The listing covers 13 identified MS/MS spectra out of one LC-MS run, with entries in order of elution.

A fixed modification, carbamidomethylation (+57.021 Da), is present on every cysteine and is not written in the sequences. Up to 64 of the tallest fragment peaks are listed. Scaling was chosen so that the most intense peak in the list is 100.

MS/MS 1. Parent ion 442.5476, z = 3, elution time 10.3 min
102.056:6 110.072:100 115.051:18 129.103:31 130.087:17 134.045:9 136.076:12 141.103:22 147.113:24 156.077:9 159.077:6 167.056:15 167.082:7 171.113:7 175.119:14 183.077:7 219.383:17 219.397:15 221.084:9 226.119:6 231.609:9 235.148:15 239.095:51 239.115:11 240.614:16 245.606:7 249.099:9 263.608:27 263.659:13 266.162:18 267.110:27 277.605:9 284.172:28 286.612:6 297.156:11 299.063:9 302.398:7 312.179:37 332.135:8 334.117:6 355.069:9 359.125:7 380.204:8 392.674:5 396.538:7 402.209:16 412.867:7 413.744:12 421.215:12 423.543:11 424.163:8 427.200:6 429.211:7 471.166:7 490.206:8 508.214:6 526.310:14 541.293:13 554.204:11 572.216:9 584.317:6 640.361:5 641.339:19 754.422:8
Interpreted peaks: [(102.056, "E immonium"), (110.072, "H immonium"), (129.103, "y(1)-18"), (130.087, "y(1)-17"), (147.113, "y(1)"), (239.115, "a(2)"), (249.099, "b(2)-18"), (263.659, "y(3)^2+"), (266.162, "y(2)-18"), (267.110, "b(2)"), (277.605, "b(5)-18^2+"), (284.172, "y(2)"), (286.612, "b(5)^2+"), (421.215, "prec-64^3+"), (471.166, "b(4)"), (508.214, "b(5)-64"), (526.310, "y(3)"), (554.204, "b(5)-18"), (572.216, "b(5)"), (641.339, "y(4)"), (754.422, "y(5)")]
What it could be: {"HEM[Oxidation]GTLDK[GG]HK": "very strong, 99%"}
Mods: oxidation on M3 and a diglycine remnant of ubiquitin on K8 | Chemical formula: C54H88N18O19S | Monoisotopic mass: 1324.6194 Da | Precursor mass error: +1.2 ppm | Backbone bonds with an ion: 7 of 9 | From protein: Serine palmitoyltransferase 3 (SPTLC3, Q9NUV7) | Protein positions: 200-209 | Measured neutral mass: 1324.621 Da | Order taken from the database: H1-E2, M3-G4

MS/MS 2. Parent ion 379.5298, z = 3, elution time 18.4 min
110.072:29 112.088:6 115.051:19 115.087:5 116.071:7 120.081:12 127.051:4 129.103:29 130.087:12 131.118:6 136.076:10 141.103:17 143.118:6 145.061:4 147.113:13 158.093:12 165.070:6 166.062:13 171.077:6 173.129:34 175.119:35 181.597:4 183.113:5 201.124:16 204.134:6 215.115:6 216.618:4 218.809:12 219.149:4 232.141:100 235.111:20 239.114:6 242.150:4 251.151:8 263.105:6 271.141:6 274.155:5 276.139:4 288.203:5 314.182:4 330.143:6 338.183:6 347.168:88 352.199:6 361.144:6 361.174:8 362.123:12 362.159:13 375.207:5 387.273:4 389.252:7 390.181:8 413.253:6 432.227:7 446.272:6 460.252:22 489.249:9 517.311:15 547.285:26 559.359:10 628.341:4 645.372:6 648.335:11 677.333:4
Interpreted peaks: [(112.088, "R-17 immonium"), (158.093, "y(1)-17"), (173.129, "internal-VT-28"), (175.119, "y(1)"), (183.113, "internal-VT-18"), (201.124, "internal-VT"), (215.115, "y(2)-17"), (232.141, "y(2)"), (330.143, "y(3)-17"), (347.168, "y(3)"), (390.181, "b(2)"), (460.252, "y(4)"), (489.249, "b(3)"), (547.285, "y(5)"), (648.335, "y(6)"), (677.333, "b(5)")]
What it could be: {"M[Oxidation]K[GG]VTSLDGR": "very strong, 99%"}
Mods: oxidation on M1 and a diglycine remnant of ubiquitin on K2 | Chemical formula: C45H81N15O17S | Monoisotopic mass: 1135.5656 Da | Precursor mass error: +1.8 ppm | Backbone bonds with an ion: 7 of 8 | From protein: Dual specificity protein phosphatase 5 (DUSP5, Q16690) | Protein positions: 1-9 | Measured neutral mass: 1135.568 Da | Order taken from the database: M1-K2

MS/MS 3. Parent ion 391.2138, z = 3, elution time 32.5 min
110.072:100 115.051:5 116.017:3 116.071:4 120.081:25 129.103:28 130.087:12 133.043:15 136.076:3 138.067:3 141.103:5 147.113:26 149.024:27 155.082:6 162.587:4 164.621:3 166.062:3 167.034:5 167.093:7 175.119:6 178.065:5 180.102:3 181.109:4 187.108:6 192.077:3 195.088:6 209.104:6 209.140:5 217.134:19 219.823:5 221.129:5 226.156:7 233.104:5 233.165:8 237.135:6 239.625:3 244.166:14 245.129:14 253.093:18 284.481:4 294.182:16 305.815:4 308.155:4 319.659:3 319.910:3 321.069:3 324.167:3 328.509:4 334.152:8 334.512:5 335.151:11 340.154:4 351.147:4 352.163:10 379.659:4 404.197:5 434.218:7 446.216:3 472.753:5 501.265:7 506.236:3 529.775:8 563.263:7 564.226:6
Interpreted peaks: [(133.043, "C(cam) immonium"), (175.119, "y(1)"), (335.151, "y(2)"), (434.218, "y(3)"), (529.775, "y(8)^2+"), (563.263, "y(4)")]
What it could be: {"LPGVK[GG]EVCR": "strong, 90%"}
Mods: a diglycine remnant of ubiquitin on K5 | Chemical formula: C49H86N16O15S | Monoisotopic mass: 1170.6179 Da | Precursor mass error: +1.4 ppm | Backbone bonds with an ion: 5 of 8 | From protein: Coiled-coil domain-containing protein 50 (CCDC50, Q8IVM0) | Protein positions: 11-19 | Measured neutral mass: 1170.620 Da | Order taken from the database: P2-K5

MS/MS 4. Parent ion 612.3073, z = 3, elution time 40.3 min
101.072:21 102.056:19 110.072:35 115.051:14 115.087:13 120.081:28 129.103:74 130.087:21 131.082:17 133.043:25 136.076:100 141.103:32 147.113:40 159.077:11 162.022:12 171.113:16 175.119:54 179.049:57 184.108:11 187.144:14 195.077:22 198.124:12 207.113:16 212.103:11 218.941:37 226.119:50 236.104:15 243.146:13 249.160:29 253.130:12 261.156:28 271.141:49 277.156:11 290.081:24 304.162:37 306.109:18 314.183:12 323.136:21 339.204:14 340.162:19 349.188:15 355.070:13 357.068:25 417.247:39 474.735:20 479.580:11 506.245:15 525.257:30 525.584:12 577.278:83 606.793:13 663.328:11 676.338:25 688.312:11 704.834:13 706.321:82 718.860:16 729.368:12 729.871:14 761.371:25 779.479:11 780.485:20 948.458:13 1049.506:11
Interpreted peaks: [(102.056, "E immonium"), (110.072, "H immonium"), (129.103, "y(1)-18"), (130.087, "y(1)-17"), (131.082, "y(2)^2+"), (136.076, "Y immonium"), (147.113, "y(1)"), (243.146, "y(2)-18"), (261.156, "y(2)"), (314.183, "b(2)"), (704.834, "y(11)^2+"), (761.371, "y(6)")]
What it could be: {"AK[GG]LYSM[Oxidation]HLEEEINK": "strong, 90%"}
Mods: a diglycine remnant of ubiquitin on K2 and oxidation on M6 | Chemical formula: C79H127N21O27S | Monoisotopic mass: 1833.8931 Da | Precursor mass error: +3.8 ppm | Backbone bonds with an ion: 5 of 13 | From protein: Peptide chain release factor 1-like, mitochondrial (MTRF1L, Q9UGC7) | Protein positions: 293-306 | Measured neutral mass: 1833.900 Da | Order taken from the database: A1-K2, Y4-L8, E9-I12

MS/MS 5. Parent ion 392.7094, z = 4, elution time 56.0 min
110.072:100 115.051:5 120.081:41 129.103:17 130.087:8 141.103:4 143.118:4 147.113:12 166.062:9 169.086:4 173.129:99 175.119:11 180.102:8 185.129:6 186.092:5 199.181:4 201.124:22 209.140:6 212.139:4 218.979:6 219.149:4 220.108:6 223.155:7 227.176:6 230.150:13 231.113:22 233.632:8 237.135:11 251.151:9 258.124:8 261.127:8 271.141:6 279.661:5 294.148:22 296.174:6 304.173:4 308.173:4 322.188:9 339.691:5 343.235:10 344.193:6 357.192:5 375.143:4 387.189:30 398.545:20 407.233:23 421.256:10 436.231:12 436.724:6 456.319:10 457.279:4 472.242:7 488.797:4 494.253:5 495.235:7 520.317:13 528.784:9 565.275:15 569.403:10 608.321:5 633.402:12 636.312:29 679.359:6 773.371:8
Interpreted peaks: [(110.072, "H immonium"), (120.081, "F immonium"), (175.119, "y(1)"), (185.129, "internal-LA"), (209.140, "internal-VH-28"), (223.155, "internal-HL-28"), (237.135, "internal-VH"), (251.151, "internal-HL"), (258.124, "b(2)-18"), (304.173, "b(5)-18^2+"), (308.173, "internal-AVH"), (322.188, "y(2)"), (339.691, "b(6)-18^2+"), (357.192, "b(3)-18"), (387.189, "y(6)^2+"), (398.545, "y(10)^3+"), (421.256, "internal-VHLA"), (436.231, "y(3)"), (436.724, "y(7)^2+"), (472.242, "y(8)^2+"), (494.253, "b(4)-18"), (495.235, "b(4)-17"), (528.784, "y(9)^2+"), (565.275, "y(4)"), (608.321, "b(5)-17"), (636.312, "y(5)"), (679.359, "b(6)-17"), (773.371, "y(6)")]
What it could be: {"QFVHLAVHAENFR": "very strong, 99%"}
Mods: none | Chemical formula: C72H106N22O18 | Monoisotopic mass: 1566.8055 Da | Precursor mass error: +1.9 ppm | Backbone bonds with an ion: 10 of 12 | From protein: TBC1 domain family member 24 (TBC1D24, Q9ULP9) | Protein positions: 329-341 | Measured neutral mass: 1566.808 Da | Order taken from the database: Q1-V3

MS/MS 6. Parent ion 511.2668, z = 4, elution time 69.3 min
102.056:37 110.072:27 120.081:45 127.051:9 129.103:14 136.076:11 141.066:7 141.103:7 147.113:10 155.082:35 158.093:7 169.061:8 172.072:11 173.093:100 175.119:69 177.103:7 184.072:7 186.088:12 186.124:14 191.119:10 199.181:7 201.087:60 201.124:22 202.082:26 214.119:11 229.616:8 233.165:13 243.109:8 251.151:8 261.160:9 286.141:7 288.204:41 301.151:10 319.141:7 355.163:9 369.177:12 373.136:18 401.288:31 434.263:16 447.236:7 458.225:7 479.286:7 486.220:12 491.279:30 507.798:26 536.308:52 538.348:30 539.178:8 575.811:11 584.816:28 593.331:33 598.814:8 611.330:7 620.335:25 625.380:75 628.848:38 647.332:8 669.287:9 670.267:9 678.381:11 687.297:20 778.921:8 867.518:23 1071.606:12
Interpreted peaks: [(102.056, "E immonium"), (110.072, "H immonium"), (120.081, "F immonium"), (158.093, "y(1)-17"), (172.072, "internal-NG"), (173.093, "a(2)"), (175.119, "y(1)"), (184.072, "internal-SN-18"), (186.088, "internal-AN"), (186.124, "internal-NV-28"), (201.087, "b(2)"), (201.124, "internal-IS"), (202.082, "internal-SN"), (214.119, "internal-NV"), (243.109, "internal-ANG"), (251.151, "internal-HL"), (286.141, "internal-GDI"), (288.204, "y(2)"), (301.151, "internal-SNV"), (319.141, "internal-NGF"), (373.136, "b(4)"), (401.288, "y(3)"), (434.263, "y(6)^2+"), (447.236, "internal-GFK[GG]"), (458.225, "a(5)"), (486.220, "b(5)"), (507.798, "y(7)^2+"), (536.308, "y(8)^2+"), (538.348, "y(4)"), (584.816, "y(9)-17^2+"), (593.331, "y(9)^2+"), (620.335, "y(10)-17^2+"), (625.380, "y(5)"), (628.848, "y(10)^2+"), (669.287, "b(7)-18"), (670.267, "b(7)-17"), (678.381, "y(11)^2+"), (687.297, "b(7)"), (778.921, "y(13)^2+"), (867.518, "y(6)"), (1071.606, "y(8)")]
What it could be: {"AEGDISNVANGFK[GG]SHLIR": "very strong, 99%"}
Mods: a diglycine remnant of ubiquitin on K13 | Chemical formula: C87H140N28O29 | Monoisotopic mass: 2041.0341 Da | Precursor mass error: +2.0 ppm | Backbone bonds with an ion: 14 of 17 | From protein: Ataxin-10 (ATXN10, Q9UBB4) | Protein positions: 359-376 | Measured neutral mass: 2041.038 Da | Order taken from the database: A1-E2, G3-D4, S6-N7

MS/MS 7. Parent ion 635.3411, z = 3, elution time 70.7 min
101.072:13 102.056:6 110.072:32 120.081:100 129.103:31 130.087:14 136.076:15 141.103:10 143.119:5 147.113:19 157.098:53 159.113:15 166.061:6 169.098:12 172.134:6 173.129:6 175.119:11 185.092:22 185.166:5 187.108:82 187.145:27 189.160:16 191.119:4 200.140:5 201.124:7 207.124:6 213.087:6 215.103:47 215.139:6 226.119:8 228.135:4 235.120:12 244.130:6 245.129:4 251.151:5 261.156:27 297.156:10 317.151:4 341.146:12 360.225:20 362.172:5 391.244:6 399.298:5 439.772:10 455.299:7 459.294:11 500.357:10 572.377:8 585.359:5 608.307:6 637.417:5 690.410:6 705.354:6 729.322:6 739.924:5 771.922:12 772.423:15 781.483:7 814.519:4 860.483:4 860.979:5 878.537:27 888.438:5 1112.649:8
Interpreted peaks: [(101.072, "Q immonium"), (102.056, "E immonium"), (120.081, "F immonium"), (129.103, "y(1)-18"), (130.087, "y(1)-17"), (141.103, "internal-PA-28"), (147.113, "y(1)"), (157.098, "internal-GV"), (169.098, "internal-PA"), (187.108, "a(2)"), (215.103, "b(2)"), (244.130, "y(2)-17"), (245.129, "internal-FP"), (261.156, "y(2)"), (297.156, "internal-PAQ"), (360.225, "y(3)"), (362.172, "b(3)"), (455.299, "internal-VK[GG]L"), (459.294, "y(4)"), (572.377, "y(5)"), (739.924, "y(13)-64^2+"), (771.922, "y(13)^2+"), (772.423, "y(13)^2+ isotope"), (814.519, "y(6)")]
What it could be: {"DVFPAQM[Oxidation]EGVK[GG]LVVNK": "strong, 90%"}
Mods: oxidation on M7 and a diglycine remnant of ubiquitin on K11 | Chemical formula: C84H138N22O26S | Monoisotopic mass: 1902.9873 Da | Precursor mass error: +7.4 ppm | Backbone bonds with an ion: 8 of 15 | From protein: Mitochondrial import receptor subunit TOM40B (TOMM40L, Q969M1) | Protein positions: 39-54 | Measured neutral mass: 1903.001 Da | Order taken from the database: D1-V2, P4-V10

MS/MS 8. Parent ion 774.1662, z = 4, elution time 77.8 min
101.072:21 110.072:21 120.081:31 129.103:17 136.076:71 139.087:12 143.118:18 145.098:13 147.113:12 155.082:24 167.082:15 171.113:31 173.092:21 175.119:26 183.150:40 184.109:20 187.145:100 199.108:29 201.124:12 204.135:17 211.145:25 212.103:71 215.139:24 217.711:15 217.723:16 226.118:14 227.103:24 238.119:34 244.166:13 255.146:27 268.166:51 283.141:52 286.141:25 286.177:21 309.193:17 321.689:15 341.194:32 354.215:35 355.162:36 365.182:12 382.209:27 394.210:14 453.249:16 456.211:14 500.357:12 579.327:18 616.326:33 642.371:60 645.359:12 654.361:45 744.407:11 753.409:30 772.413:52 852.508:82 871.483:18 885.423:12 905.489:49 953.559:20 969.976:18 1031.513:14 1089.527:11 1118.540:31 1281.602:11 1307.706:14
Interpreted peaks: [(101.072, "Q immonium"), (110.072, "H immonium"), (145.098, "a(2)"), (155.082, "b(2)-18"), (173.092, "b(2)"), (175.119, "y(1)"), (212.103, "internal-GGP"), (268.166, "b(3)-18"), (286.177, "b(3)"), (321.689, "y(4)^2+"), (355.162, "internal-PEQ"), (456.211, "internal-TPEQ"), (642.371, "y(4)"), (645.359, "y(10)-18^2+"), (654.361, "y(10)^2+"), (744.407, "y(12)-18^2+"), (753.409, "y(12)^2+"), (852.508, "y(6)"), (953.559, "y(7)"), (1307.706, "y(10)")]
What it could be: {"ATLLQGGPHDLDSGLLPTPEQTPLPQK[GG]R": "strong, 90%"}
Mods: a diglycine remnant of ubiquitin on K27 | Chemical formula: C135H221N39O44 | Monoisotopic mass: 3092.6255 Da | Precursor mass error: +3.3 ppm | Backbone bonds with an ion: 8 of 27 | From protein: Semaphorin-6B (SEMA6B, Q9H3T3) | Protein positions: 692-719 | Measured neutral mass: 3092.636 Da | Order taken from the database: A1-T2, L4-L16, P17-T18, P19-Q21, P23-L24, P25-K27

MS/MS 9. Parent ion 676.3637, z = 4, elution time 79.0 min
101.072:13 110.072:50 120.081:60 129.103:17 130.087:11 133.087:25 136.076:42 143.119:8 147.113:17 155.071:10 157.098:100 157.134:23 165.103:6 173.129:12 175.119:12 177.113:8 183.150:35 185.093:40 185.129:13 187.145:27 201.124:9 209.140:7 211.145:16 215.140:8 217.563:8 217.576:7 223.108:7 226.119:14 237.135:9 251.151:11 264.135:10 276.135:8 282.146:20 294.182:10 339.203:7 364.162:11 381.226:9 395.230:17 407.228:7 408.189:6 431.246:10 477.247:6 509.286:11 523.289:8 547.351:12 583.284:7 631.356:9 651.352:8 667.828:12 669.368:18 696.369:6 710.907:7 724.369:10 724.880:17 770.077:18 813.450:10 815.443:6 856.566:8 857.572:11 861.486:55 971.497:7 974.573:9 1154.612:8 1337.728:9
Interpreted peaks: [(101.072, "Q immonium"), (110.072, "H immonium"), (120.081, "F immonium"), (129.103, "y(1)-18"), (130.087, "y(1)-17"), (147.113, "y(1)"), (157.098, "a(2)"), (183.150, "internal-PL-28"), (185.093, "b(2)"), (211.145, "internal-PL"), (226.119, "internal-PQ"), (251.151, "internal-HL"), (264.135, "b(3)-18"), (276.135, "internal-FQ"), (282.146, "b(3)"), (294.182, "y(2)"), (339.203, "internal-LPQ"), (364.162, "internal-PEH"), (395.230, "b(4)"), (431.246, "y(7)^2+"), (477.247, "internal-PEHL"), (523.289, "y(4)"), (583.284, "internal-PQK[GG]D"), (651.352, "y(5)"), (669.368, "y(11)^2+"), (696.369, "internal-PQK[GG]DL"), (724.880, "y(12)-17^2+"), (770.077, "y(18)^3+"), (861.486, "y(7)"), (974.573, "y(8)"), (1154.612, "y(18)^2+"), (1337.728, "y(11)")]
What it could be: {"SPPLPQK[GG]DLFQPEHLPLQTQFK": "strong, 90%"}
Mods: a diglycine remnant of ubiquitin on K7 | Chemical formula: C125H192N32O35 | Monoisotopic mass: 2701.4228 Da | Precursor mass error: +1.1 ppm | Backbone bonds with an ion: 10 of 21 | From protein: Isoform 3 of Nectin-3 (NECTIN3, Q9NQS3-3) | Protein positions: 397-418 | Measured neutral mass: 2701.426 Da | Order taken from the database: S1-P2, P5-Q11, P12-H14, P16-L17, T19-Q20

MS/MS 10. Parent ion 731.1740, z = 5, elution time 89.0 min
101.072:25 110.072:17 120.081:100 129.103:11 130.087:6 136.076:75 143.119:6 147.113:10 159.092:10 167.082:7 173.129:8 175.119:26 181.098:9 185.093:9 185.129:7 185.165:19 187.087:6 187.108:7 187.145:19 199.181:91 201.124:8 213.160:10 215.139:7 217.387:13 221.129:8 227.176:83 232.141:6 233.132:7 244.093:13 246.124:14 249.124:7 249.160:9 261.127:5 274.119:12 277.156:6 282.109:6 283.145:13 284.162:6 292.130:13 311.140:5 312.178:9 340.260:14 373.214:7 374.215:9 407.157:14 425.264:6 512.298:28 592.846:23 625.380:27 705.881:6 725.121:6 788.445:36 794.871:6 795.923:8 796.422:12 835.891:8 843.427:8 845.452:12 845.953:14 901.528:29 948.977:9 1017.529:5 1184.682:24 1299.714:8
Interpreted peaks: [(101.072, "Q immonium"), (110.072, "H immonium"), (120.081, "F immonium"), (136.076, "Y immonium"), (159.092, "W immonium"), (167.082, "internal-PS-18"), (173.129, "internal-IS-28"), (175.119, "y(1)"), (185.093, "internal-PS"), (185.165, "internal-IV-28"), (187.108, "internal-SV"), (199.181, "a(2)"), (201.124, "internal-IS"), (213.160, "internal-IV"), (221.129, "internal-TF-28"), (227.176, "b(2)"), (244.093, "internal-QD"), (249.124, "internal-TF"), (249.160, "internal-LY-28"), (277.156, "internal-LY"), (283.145, "internal-FY-28"), (284.162, "internal-PSV"), (292.130, "internal-YQ"), (311.140, "internal-FY"), (312.178, "y(2)"), (340.260, "b(3)"), (407.157, "internal-YQD"), (425.264, "y(3)"), (512.298, "y(4)"), (592.846, "y(10)^2+"), (625.380, "y(5)"), (705.881, "y(12)-17^2+"), (788.445, "y(6)"), (795.923, "y(13)^2+"), (796.422, "y(13)^2+ isotope"), (843.427, "b(15)^2+"), (901.528, "y(7)"), (948.977, "b(17)-18^2+"), (1184.682, "y(10)"), (1299.714, "y(11)")]
What it could be: {"ILIVDWDVHHGNGTQQTFYQDPSVLYISLHR": "strong, 90%"}
Mods: none | Chemical formula: C167H247N45O48 | Monoisotopic mass: 3650.8270 Da | Precursor mass error: +1.8 ppm | Backbone bonds with an ion: 13 of 30 | From protein: Histone deacetylase 7 (HDAC7, Q8WUI4) | Protein positions: 701-731 | Measured neutral mass: 3650.834 Da | Order taken from the database: V4-Q15, Q16-F18, Y19-Q20, P22-V24

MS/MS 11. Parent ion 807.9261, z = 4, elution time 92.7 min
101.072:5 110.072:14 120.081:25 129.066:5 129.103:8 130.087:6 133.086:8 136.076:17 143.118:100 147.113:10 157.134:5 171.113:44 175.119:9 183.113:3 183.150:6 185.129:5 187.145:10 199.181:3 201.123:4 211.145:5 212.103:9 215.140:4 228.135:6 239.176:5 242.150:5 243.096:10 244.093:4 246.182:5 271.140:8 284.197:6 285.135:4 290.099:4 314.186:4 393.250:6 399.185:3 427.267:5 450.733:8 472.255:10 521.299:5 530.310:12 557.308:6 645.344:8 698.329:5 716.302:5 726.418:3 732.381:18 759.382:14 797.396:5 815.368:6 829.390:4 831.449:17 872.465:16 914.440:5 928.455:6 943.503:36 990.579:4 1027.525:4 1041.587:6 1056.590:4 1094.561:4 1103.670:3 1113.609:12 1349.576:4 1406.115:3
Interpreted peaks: [(101.072, "Q immonium"), (110.072, "H immonium"), (120.081, "F immonium"), (175.119, "y(1)"), (314.186, "b(2)"), (427.267, "b(3)"), (521.299, "y(9)^2+"), (645.344, "y(5)"), (726.418, "b(6)"), (732.381, "y(6)"), (831.449, "y(7)"), (1041.587, "y(9)"), (1094.561, "b(19)^2+")]
What it could be: {"AK[GG]LAEVLEAVM[Oxidation]PHLDQTPNPLVSSVFHR": "strong, 90%"}
Mods: a diglycine remnant of ubiquitin on K2 and oxidation on M11 | Chemical formula: C143H230N40O43S | Monoisotopic mass: 3227.6761 Da | Precursor mass error: -0.3 ppm | Backbone bonds with an ion: 8 of 27 | From protein: Ubiquitin conjugation factor E4 A (UBE4A, Q14139) | Protein positions: 678-705 | Measured neutral mass: 3227.675 Da | Order taken from the database: A1-K2, A4-V6, L7-N19, P20-L21, S24-H27

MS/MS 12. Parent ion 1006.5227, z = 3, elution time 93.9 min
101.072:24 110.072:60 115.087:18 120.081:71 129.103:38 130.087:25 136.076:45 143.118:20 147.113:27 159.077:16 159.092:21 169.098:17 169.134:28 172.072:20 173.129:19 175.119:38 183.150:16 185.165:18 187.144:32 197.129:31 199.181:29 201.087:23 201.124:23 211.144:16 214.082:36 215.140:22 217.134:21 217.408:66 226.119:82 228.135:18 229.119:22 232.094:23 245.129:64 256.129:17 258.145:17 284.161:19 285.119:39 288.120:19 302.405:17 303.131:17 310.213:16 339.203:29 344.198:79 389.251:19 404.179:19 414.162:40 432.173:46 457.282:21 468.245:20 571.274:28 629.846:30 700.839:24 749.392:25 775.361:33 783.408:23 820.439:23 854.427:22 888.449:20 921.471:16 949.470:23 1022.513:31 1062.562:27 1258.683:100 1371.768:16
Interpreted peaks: [(120.081, "F immonium"), (129.103, "y(1)-18"), (130.087, "y(1)-17"), (147.113, "y(1)"), (159.092, "W immonium"), (214.082, "b(3)-18"), (232.094, "b(3)"), (256.129, "internal-PAS"), (285.119, "b(4)-18"), (288.120, "internal-SAE"), (303.131, "b(4)"), (310.213, "internal-VLP"), (344.198, "internal-PFV"), (389.251, "y(2)"), (404.179, "a(5)"), (414.162, "b(5)-18"), (432.173, "b(5)"), (457.282, "internal-PFVL"), (571.274, "internal-PASSVE"), (629.846, "y(10)^2+"), (749.392, "y(5)"), (775.361, "b(8)"), (820.439, "y(6)"), (888.449, "b(9)"), (949.470, "y(7)"), (1062.562, "y(8)"), (1258.683, "y(10)"), (1371.768, "y(11)")]
What it could be: {"SGSAEPFVLPASSVESTLPVLEASSWK[GG]K": "strong, 90%"}
Mods: a diglycine remnant of ubiquitin on K27 | Chemical formula: C135H213N33O45 | Monoisotopic mass: 3016.5393 Da | Precursor mass error: +2.3 ppm | Backbone bonds with an ion: 13 of 27 | From protein: F-box only protein 34 (FBXO34, Q9NWN3) | Protein positions: 525-552 | Measured neutral mass: 3016.546 Da | Order taken from the database: S1-S3, P6-V8, P10-T17, P19-V20, S24-W26

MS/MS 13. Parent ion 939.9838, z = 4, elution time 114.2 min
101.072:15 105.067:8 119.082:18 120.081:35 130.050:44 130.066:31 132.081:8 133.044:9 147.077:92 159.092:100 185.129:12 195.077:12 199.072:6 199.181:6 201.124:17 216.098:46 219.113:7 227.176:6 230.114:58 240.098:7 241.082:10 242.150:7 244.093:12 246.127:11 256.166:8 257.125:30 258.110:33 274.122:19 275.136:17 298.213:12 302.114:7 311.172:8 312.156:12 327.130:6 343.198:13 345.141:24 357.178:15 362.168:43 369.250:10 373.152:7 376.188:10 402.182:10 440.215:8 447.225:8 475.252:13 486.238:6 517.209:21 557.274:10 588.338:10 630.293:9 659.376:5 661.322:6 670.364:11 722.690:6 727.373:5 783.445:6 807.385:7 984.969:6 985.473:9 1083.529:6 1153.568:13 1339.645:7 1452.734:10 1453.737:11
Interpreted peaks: [(101.072, "Q immonium"), (120.081, "F immonium"), (130.050, "y(1)-17"), (133.044, "C(cam) immonium"), (147.077, "y(1)"), (159.092, "W immonium"), (185.129, "internal-AL"), (199.181, "internal-LI-28"), (201.124, "internal-LS"), (216.098, "internal-SQ"), (219.113, "internal-AF"), (227.176, "internal-LI"), (230.114, "b(2)"), (242.150, "internal-QL"), (244.093, "internal-QD"), (246.127, "internal-LC-28"), (256.166, "internal-ALA"), (257.125, "y(2)-18"), (258.110, "y(2)-17"), (274.122, "internal-LC"), (275.136, "y(2)"), (298.213, "internal-LAL"), (302.114, "internal-DW"), (343.198, "b(3)"), (345.141, "y(3)-17"), (357.178, "internal-LQD"), (362.168, "y(3)"), (369.250, "internal-ALAL"), (373.152, "internal-DWA"), (376.188, "internal-FLD"), (402.182, "internal-CLQ"), (447.225, "internal-AFLD"), (475.252, "y(4)"), (486.238, "internal-LDWA"), (517.209, "internal-CLQD"), (588.338, "y(5)"), (659.376, "y(6)"), (661.322, "b(11)-18^2+"), (984.969, "b(16)^2+"), (985.473, "b(16)^2+ isotope"), (1083.529, "b(18)-17^2+"), (1153.568, "b(10)"), (1339.645, "b(11)"), (1452.734, "b(12)"), (1453.737, "b(12) isotope")]
What it could be: {"TQLSEAVHWTWLCLQDITVAFLDWALALISQQ": "strong, 90%"}
Mods: only the fixed ones | Chemical formula: C174H262N42O49S | Monoisotopic mass: 3755.9022 Da | Precursor mass error: +1.0 ppm | Backbone bonds with an ion: 12 of 31 | From protein: Transmembrane protein 214 (TMEM214, Q6NUQ4) | Protein positions: 658-689 | Measured neutral mass: 3755.906 Da | Order taken from the database: T1-Q2, S4-T10, C13-D16, I17-L26

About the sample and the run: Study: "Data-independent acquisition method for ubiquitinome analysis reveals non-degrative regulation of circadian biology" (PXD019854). The sample is from Homo sapiens. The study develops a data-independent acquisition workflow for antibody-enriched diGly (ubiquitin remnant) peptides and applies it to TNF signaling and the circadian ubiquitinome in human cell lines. For digestion, trypsin was used. Note that the data were acquired on Q Exactive with HCD fragmentation.